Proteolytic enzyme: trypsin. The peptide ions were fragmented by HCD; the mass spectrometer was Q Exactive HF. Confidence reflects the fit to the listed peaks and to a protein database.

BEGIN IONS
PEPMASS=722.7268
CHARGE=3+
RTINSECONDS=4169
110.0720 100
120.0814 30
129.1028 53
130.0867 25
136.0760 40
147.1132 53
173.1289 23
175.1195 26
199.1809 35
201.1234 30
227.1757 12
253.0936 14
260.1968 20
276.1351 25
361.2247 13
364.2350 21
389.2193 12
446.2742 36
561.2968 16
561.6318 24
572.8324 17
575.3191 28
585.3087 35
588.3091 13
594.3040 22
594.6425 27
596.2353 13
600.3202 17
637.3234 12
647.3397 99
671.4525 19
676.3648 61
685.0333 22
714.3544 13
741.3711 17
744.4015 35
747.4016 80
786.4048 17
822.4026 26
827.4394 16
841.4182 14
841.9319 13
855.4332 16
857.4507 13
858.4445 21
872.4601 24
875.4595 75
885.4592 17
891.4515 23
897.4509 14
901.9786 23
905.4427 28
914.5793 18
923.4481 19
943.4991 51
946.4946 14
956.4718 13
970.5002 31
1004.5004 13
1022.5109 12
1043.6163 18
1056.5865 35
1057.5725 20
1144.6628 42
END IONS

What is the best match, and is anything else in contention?
ILHDDEVTVTEDKLNALIK
Estimated confidence: 0.99

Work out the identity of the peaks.
immonium H (110.0720), y17(3+) (647.3397), y1 (147.1132), y1-H2O (129.1028), y10 (1144.6628), a2 (199.1809), y17(2+) (970.5002), b8-H2O (905.4427), b7 (822.4026), y1-NH3 (130.0867), y16(2+) (901.9786), y18(3+) (685.0333), b3 (364.2350), y2 (260.1968), b8 (923.4481), y6 (671.4525), y9 (1043.6163), y8 (914.5793), y10(2+) (572.8324), b16(2+) (897.4509), b9-H2O (1004.5004), b9 (1022.5109), b2 (227.1757)